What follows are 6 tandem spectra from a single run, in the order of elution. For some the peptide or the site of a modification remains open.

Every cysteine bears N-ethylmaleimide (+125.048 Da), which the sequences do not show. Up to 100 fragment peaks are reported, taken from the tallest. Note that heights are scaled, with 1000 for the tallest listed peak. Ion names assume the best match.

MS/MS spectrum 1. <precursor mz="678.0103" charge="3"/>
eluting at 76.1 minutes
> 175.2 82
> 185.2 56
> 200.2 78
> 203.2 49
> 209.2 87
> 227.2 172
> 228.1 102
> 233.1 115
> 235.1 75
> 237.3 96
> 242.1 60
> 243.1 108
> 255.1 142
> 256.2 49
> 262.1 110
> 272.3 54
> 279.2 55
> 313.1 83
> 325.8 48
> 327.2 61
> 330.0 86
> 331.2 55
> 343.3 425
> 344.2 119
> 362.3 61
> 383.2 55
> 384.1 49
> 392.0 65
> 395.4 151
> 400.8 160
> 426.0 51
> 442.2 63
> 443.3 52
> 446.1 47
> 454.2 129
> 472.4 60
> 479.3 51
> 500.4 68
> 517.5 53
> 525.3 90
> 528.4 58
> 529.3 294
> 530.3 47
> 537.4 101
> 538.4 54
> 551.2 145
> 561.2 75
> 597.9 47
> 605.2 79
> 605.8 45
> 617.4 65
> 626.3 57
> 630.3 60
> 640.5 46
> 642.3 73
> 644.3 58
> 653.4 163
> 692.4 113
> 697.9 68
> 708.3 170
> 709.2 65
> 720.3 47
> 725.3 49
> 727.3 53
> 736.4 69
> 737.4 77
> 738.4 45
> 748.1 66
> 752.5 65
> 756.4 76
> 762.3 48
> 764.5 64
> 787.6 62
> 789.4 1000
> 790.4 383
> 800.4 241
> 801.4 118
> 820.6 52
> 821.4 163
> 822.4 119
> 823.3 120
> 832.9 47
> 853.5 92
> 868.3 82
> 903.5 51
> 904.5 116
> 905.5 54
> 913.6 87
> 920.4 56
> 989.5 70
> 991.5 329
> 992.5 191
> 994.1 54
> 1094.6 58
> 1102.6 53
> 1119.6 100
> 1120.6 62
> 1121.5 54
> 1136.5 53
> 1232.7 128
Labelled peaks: y_1 +R 175.2 | y_3 +PA 343.3 | y_5 +SV 529.3 | y_6 +Y 692.4 | y_7 +P 789.4 | y_7 2+ 395.4 | y_8 +D 904.5 | y_9 +S 991.5 | y_10 +Q 1119.6 | y_11 +L 1232.7 | b_2 +(ac)-LV 255.1 | b_3 +Q 383.2 | b_4 +A 454.2 | b_5 +A 525.3 | b_6 +Q 653.4 | b_7 +M(ox) 800.4 | b_7 2+ 400.8 | a_2 227.2 | y_5 M+1 530.3 | y_7 M+1 790.4 | b_7 M+1 801.4 | y_8 M+1 905.5 | y_9 M+1 992.5 | y_10 M+1 1120.6
Assignment: (ac)-LVQAAQM(ox)LQSDPYSVPAR - likely, 80% or another sequence or form - unlikely, 20%

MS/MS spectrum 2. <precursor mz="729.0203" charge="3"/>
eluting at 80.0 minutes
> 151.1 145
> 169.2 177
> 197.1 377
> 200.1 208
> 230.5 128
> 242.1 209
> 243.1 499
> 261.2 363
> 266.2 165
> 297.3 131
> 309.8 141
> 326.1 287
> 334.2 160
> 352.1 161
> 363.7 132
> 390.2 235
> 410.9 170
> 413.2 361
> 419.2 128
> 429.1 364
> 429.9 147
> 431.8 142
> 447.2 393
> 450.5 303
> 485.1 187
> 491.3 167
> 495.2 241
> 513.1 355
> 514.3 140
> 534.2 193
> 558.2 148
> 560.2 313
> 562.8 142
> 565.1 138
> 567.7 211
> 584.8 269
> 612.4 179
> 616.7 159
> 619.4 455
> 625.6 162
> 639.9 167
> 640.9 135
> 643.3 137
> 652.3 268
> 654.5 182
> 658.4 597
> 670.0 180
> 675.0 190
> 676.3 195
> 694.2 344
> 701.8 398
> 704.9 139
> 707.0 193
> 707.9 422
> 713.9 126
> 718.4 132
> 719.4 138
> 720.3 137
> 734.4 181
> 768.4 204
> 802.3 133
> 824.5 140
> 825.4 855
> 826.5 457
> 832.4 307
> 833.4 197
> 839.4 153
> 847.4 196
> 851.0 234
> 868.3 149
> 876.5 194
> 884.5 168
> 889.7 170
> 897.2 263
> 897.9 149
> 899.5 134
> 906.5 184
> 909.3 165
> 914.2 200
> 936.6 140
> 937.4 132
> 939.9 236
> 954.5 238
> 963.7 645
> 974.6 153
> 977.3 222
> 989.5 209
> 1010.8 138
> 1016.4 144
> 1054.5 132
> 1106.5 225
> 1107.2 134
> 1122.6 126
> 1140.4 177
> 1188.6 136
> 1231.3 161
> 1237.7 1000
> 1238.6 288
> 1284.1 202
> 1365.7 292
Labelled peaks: y_2 +EL 261.2 | y_4 +HD 513.1 | y_8 825.4 | y_8 2+ 413.2 | y_12 1237.7 | y_12 2+ 619.4 | y_13 +K 1365.7 | b_3 +(ac)-AM(ox)E 390.2 | b_4 +G 447.2 | b_5 +I 560.2 | b_2-H2O 243.1 | b_4-H2O 429.1 | a_4 419.2 | y_4 M+1 514.3 | y_8 M+1 826.5 | y_12 M+1 1238.6
Assignment: (ac)-AM(ox)EGIFIKPSVEPSAGHDEL - probable, 90%
Chemical formula: C96H149N23O33S; Calculated monoisotopic mass: 2184.0409 Da; Cleavages seen: 8 of 19; Order not shown by the fragments: A1-E3, F6-I7, P9-E12, P13-G16, H17-D18, E19-L20

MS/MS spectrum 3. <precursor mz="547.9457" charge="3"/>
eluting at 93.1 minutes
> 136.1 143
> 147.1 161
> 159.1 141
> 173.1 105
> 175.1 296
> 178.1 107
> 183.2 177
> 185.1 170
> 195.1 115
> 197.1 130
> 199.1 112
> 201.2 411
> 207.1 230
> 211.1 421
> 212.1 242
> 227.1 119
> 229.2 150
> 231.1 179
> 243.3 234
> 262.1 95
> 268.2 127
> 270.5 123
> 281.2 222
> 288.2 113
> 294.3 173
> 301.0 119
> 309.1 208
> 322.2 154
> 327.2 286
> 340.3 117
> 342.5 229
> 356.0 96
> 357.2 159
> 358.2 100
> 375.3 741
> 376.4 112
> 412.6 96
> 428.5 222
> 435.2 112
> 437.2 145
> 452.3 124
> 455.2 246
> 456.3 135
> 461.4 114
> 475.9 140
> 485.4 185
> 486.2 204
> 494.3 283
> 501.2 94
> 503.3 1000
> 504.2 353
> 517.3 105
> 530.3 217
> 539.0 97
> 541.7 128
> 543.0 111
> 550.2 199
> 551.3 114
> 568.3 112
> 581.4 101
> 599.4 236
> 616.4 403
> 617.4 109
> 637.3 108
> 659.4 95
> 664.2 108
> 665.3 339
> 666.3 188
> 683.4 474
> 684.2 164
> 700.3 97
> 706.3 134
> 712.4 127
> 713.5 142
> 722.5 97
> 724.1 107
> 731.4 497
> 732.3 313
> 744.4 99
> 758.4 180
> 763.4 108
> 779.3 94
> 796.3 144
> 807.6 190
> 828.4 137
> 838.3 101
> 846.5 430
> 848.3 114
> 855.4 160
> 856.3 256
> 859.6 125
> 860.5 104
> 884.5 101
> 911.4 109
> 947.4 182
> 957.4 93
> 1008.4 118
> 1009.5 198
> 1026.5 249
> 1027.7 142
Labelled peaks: y_1 +R 175.1 | y_2 +I 288.2 | y_3 +S 375.3 | y_4 +Q 503.3 | y_5 +L 616.4 | y_6 +D 731.4 | y_7 +D 846.5 | b_2 +(ac)-FH 327.2 | b_3 +Q 455.2 | b_4 +L 568.3 | b_5 +D 683.4 | b_7 +ID 911.4 | b_8 +D 1026.5 | y_5-NH3 599.4 | b_2-H2O 309.1 | b_3-H2O 437.2 | b_5-H2O 665.3 | y_3 M+1 376.4 | y_4 M+1 504.2 | y_5 M+1 617.4 | b_5 M+1 684.2 | b_8 M+1 1027.7
Assignment: (ac)-FHQLDIDDLQSIR - possible, 55% or another sequence or form - possible, 45%

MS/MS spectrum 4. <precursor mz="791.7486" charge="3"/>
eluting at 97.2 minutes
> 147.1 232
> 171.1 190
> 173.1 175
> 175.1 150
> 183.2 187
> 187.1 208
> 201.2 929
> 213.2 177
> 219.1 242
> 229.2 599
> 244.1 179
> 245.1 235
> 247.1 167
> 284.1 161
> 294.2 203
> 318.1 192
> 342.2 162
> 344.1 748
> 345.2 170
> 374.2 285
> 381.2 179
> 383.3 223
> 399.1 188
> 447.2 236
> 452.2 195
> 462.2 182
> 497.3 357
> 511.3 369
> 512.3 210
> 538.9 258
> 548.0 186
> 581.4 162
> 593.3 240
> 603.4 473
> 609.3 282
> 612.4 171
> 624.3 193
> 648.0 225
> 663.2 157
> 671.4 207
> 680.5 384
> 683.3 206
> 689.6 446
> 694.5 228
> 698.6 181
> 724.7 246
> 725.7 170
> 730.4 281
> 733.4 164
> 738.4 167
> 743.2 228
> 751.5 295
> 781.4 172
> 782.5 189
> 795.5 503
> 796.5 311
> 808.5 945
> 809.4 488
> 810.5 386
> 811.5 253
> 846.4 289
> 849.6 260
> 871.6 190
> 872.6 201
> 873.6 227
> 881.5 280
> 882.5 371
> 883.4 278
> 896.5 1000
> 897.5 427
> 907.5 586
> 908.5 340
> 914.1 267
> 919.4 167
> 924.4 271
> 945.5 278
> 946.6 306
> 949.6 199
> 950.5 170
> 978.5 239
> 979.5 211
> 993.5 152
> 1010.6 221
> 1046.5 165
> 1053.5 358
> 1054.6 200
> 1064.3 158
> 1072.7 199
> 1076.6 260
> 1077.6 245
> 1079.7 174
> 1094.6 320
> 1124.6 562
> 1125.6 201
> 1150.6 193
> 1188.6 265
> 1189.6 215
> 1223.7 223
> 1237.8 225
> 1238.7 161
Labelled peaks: y_1 +K 147.1 | y_2 +F 294.2 | y_3 +S 381.2 | y_4 +A 452.2 | y_5 +E 581.4 | y_6 +V 680.5 | y_7 +A 751.5 | y_8 +G 808.5 | y_9 +V 907.5 | y_10 +A 978.5 | y_11 +T 1079.7 | y_12 +A 1150.6 | b_3 +(ac)-RLA 383.3 | b_6 +PIT 694.5 | b_7 +S 781.4 | b_8 +D 896.5 | b_9 +P 993.5 | b_9 2+ 497.3 | b_10 +T 1094.6 | b_10 2+ 548.0 | b_11 +E 1223.7 | b_11 2+ 612.4 | b_12 2+ +A 648.0 | b_13 2+ +T 698.6 | y_7-H2O 733.4 | b_10-H2O 1076.6 | b_11-H2O 2+ 603.4 | b_13-H2O 2+ 689.6 | a_1 171.1 | y_8 M+1 809.4 | b_8 M+1 897.5 | y_9 M+1 908.5
Assignment: (ac)-RLAPITSDPTEATAVGAVEASFK - likely, 70% or another sequence or form - unlikely, 30%

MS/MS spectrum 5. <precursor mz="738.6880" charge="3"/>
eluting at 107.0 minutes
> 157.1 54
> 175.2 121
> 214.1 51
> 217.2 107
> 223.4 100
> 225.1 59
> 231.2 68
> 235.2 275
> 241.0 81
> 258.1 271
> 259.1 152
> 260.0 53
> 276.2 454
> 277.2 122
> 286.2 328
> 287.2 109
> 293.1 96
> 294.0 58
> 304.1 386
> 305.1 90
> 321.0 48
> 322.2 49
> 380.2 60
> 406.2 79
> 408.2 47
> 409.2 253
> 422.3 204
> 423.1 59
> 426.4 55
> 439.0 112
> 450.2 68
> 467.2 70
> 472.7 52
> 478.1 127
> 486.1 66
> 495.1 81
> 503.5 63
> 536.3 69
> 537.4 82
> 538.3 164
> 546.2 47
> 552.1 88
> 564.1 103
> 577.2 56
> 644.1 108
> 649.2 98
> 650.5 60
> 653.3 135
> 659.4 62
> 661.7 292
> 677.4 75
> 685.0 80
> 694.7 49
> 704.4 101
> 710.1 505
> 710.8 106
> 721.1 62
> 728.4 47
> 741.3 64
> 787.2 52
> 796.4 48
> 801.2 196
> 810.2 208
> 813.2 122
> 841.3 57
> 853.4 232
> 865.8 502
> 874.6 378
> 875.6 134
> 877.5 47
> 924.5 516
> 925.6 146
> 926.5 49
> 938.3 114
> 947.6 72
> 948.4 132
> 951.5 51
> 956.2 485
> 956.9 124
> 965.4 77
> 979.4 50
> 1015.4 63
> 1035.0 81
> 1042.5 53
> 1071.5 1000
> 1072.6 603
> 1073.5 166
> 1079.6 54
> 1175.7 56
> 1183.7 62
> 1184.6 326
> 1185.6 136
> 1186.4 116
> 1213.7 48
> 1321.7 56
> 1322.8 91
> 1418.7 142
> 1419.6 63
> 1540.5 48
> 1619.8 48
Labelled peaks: y_1 +R 175.2 | y_3 +AY 409.2 | y_4 +E 538.3 | y_5 +D 653.3 | y_7 +LS 853.4 | y_8 +A 924.5 | y_9 +F 1071.5 | y_9 2+ 536.3 | y_10 +I 1184.6 | y_11 +H 1321.7 | y_11 2+ 661.7 | y_12 +P 1418.7 | y_12 2+ 710.1 | y_14 2+ +LS 810.2 | y_15 2+ +E 874.6 | y_16 2+ +Y 956.2 | b_2 +(ac)-NF 304.1 | b_3 +Y 467.2 | b_6 +ELS 796.4 | b_3-NH3 450.2 | a_2 276.2 | y_8 M+1 925.6 | y_9 M+1 1072.6 | y_10 M+1 1185.6 | y_12 M+1 1419.6
Assignment: (ac)-NFYELSPHIFALSDEAYR - probable, 85% or another sequence or form - unlikely, 15%
Chemical formula: C103H144N24O31; Calculated monoisotopic mass: 2213.0429 Da; Cleavages seen: 13 of 17; Order not shown by the fragments: N1-F2, L5-S6, L12-S13, A16-Y17

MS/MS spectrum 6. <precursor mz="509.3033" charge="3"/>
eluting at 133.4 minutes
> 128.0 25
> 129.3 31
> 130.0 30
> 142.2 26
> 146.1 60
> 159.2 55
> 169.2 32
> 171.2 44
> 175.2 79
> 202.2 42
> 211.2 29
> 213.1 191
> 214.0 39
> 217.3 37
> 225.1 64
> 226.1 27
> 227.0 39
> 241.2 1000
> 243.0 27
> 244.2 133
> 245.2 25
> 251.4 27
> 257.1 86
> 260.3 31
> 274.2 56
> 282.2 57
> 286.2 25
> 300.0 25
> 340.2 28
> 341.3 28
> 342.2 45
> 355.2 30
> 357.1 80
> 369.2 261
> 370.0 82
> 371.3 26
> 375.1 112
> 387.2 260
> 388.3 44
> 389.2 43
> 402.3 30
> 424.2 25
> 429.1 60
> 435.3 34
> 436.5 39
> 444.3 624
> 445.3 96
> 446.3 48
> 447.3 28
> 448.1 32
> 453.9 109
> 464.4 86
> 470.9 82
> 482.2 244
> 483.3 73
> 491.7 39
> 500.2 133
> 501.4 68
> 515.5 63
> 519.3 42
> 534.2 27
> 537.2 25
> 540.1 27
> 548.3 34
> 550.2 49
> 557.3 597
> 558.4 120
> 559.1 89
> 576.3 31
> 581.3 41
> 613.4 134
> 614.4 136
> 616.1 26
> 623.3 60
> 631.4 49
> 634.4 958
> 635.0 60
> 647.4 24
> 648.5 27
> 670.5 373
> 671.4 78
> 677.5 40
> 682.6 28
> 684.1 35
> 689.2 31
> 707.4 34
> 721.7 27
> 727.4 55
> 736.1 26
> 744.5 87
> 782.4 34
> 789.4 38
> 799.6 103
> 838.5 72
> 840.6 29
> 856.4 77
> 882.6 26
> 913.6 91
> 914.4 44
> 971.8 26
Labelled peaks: y_1 +R 175.2 | y_2 +V 274.2 | y_4 +GL 444.3 | y_5 +I 557.3 | y_6 +L 670.5 | y_7 +E 799.6 | y_8 +N 913.6 | y_11 2+ +SIL 614.4 | b_5 500.2 | b_6 +L 613.4 | b_7 +N 727.4 | b_8 +E 856.4 | b_2-H2O 225.1 | b_3-H2O 282.2 | b_4-H2O 369.2 | b_5-H2O 482.2 | b_4 or y_3 387.2 | b_4-H2O M+1 370.0 | y_4 M+1 445.3 | b_5-H2O M+1 483.3 | y_5 M+1 558.4 | y_6 M+1 671.4
Assignment: (ac)-ISGSILNELIGLVR - probable, 85% or another sequence or form - unlikely, 15%
Chemical formula: C68H120N18O21; Calculated monoisotopic mass: 1524.8875 Da; Cleavages seen: 9 of 13; Order not shown by the fragments: I1-G3, S4-I5, G11-L12

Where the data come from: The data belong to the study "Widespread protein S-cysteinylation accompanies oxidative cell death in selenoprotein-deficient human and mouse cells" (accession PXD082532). Organisms in this study: Homo sapiens and Mus musculus. The sample: extract: in-gel tryptic digest. Cleavage enzyme: trypsin. Acquired on Orbitrap Fusion Lumos with HCD. Expect fragment mass errors of up to 0.5 m/z.